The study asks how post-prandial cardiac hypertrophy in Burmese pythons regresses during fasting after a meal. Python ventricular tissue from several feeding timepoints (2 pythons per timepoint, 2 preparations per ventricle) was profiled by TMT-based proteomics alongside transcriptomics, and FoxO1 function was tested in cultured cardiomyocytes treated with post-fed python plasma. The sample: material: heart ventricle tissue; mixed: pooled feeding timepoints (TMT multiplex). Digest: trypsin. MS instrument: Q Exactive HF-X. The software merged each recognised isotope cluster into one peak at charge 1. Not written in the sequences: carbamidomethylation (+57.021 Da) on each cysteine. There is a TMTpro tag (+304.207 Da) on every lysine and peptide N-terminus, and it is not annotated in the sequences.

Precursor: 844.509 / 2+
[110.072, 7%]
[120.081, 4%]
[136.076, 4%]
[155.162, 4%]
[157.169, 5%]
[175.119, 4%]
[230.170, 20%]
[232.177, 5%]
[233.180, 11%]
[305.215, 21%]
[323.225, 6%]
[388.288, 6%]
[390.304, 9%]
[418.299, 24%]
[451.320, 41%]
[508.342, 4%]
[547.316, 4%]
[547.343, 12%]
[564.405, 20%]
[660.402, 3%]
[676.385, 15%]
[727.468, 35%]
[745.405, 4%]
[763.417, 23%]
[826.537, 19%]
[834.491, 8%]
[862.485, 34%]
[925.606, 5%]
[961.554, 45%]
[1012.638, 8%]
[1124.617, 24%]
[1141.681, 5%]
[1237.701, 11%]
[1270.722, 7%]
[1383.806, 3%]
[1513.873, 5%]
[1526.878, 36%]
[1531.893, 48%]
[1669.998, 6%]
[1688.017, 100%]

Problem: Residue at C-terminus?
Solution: K (lysine).

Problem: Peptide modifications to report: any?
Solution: No reportable modification.

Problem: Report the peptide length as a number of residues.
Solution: 9 residues in total.

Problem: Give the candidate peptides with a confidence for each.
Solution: LEESVVYLK
Confidence: almost certain

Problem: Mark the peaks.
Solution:
mz,ion
1688.02,precursor
961.55,b6
451.32,y1
727.47,y3
862.49,b5
1124.62,b7
418.30,b1
763.42,b4
305.22,intact tag
564.41,y2
826.54,y4
676.39,b3
547.34,b2
1237.70,b8
390.30,a1
1012.64,y6
834.49,a5
1270.72,y8
925.61,y5
1141.68,y7
136.08,immonium Y
745.41,b4-H2O

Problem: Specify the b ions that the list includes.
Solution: b1, b2, b3, b4, b5, b6, b7 and b8.

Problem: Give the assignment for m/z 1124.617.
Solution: The peak at m/z 1124.617 belongs to b7, i.e. the first 7 residues (LEESVVY), charge 1+.